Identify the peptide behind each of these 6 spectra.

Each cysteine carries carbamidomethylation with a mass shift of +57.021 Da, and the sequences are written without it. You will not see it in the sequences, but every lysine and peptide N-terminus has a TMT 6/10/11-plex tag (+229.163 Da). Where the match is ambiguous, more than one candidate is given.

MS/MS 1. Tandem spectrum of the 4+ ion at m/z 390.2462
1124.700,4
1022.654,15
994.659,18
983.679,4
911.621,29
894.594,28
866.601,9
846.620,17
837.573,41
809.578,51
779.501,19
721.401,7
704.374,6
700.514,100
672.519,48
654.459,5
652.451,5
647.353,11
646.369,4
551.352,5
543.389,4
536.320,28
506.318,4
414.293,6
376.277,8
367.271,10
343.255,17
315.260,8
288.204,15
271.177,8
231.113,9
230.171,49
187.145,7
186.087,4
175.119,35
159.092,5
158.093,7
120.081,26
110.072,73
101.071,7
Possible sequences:
1) LKHGQFTLR	very high
Identified fragments:
700.514: b2
110.072: H immonium
809.578: a3
230.171: intact tag
672.519: a2
837.573: b3
175.119: y1
536.320: y4
894.594: b4
120.081: F immonium
994.659: a5
343.255: b1
1022.654: b5
288.204: y2
647.353: y5-NH3
866.601: a4
271.177: y2-NH3
315.260: a1
158.093: y1-NH3
101.071: Q immonium
721.401: y6
704.374: y6-NH3
186.087: int(GQ)
646.369: y5-H2O

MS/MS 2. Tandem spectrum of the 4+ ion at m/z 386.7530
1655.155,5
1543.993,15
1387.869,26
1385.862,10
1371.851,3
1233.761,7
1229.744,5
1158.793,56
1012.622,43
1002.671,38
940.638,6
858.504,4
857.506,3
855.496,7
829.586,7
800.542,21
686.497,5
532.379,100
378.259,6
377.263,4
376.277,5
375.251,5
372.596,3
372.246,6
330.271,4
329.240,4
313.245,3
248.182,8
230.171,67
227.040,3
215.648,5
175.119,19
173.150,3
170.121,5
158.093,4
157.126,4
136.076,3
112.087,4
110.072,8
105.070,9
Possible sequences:
1) VKNPDKR	very high
Identified fragments:
532.379: y2
230.171: intact tag
1012.622: b5
800.542: b3
175.119: y1
1543.993: parent
686.497: b2
329.240: b1
858.504: y5
158.093: y1-NH3
112.087: R-NH3 immonium

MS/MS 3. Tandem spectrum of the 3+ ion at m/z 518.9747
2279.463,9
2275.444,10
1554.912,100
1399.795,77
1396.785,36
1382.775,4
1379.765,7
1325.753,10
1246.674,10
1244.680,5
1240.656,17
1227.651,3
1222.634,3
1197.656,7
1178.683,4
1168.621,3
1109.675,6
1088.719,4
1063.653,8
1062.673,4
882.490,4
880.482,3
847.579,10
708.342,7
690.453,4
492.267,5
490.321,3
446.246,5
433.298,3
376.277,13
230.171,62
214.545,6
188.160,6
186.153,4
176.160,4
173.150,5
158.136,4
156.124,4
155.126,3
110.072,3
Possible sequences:
1) FDESGKGK	high
Identified fragments:
1554.912: parent
230.171: intact tag
376.277: y1
847.579: y4
1063.653: y6
708.342: b4
492.267: b2
1178.683: y7
433.298: y2

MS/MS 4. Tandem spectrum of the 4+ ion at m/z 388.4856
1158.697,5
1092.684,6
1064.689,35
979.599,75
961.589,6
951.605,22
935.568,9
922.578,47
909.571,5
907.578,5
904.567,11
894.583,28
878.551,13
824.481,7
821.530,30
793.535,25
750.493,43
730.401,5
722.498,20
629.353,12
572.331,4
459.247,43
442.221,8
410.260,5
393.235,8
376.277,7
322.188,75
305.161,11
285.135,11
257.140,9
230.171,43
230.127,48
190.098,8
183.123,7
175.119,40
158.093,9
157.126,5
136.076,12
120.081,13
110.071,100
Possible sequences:
1) YKATGLHFR	very high
Identified fragments:
110.071: H immonium
979.599: b5
322.188: y2
230.127: y3^2+
922.578: b4
459.247: y3
230.171: intact tag
750.493: b2
175.119: y1
1064.689: a6
821.530: b3
894.583: a4
793.535: a3
951.605: a5
722.498: a2
120.081: F immonium
629.353: y5
136.076: Y immonium
305.161: y2-NH3
904.567: b4-H2O
285.135: int(HF)
158.093: y1-NH3
257.140: int(HF-CO)
393.235: b1
442.221: y3-NH3
1092.684: b6
961.589: b5-H2O
1158.697: y8
730.401: y6
572.331: y4

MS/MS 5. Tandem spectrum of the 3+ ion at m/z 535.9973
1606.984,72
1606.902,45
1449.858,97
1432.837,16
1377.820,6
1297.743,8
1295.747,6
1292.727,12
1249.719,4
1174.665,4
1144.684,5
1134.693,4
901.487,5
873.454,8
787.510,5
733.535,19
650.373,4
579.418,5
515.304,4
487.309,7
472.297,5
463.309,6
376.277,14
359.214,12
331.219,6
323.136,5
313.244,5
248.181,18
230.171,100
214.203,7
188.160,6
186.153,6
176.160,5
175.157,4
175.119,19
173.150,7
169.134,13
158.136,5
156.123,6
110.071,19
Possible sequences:
1) ELANTDKK	high
Identified fragments:
230.171: intact tag
733.535: y2
376.277: y1
359.214: b1
873.454: b6
331.219: a1
472.297: b2
1134.693: y6

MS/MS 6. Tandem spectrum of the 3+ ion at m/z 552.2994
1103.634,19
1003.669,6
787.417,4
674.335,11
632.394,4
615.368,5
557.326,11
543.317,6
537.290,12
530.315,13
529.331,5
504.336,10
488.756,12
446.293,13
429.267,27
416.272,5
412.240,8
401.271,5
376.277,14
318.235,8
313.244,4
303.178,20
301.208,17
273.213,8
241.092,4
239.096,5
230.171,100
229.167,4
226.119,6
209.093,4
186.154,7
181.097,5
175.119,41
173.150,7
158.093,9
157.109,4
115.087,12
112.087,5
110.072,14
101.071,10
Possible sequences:
1) SVNSSTM[+15.9949]AQQK	high
Identified fragments:
230.171: intact tag
376.277: y1
530.315: b3
504.336: y2
101.071: Q immonium
615.368: y3-NH3
416.272: b2
632.394: y3
787.417: b6-H2O

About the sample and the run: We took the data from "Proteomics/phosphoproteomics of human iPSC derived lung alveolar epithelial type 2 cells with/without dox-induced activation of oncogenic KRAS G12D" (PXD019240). The material is from Homo sapiens. Tryptic digestion, TMT 10-plex labelling of eight samples, pooling, basic reversed-phase HPLC into 12 fractions; each fraction analysed directly for proteome and after phosphopeptide enrichment; HCD on Q Exactive HF-X; MaxQuant/Andromeda peak lists. The digestion used trypsin. Acquisition was done on Q Exactive HF-X. Peaks come from MaxQuant's processed lists, in which most multiply charged fragments are given as 1+.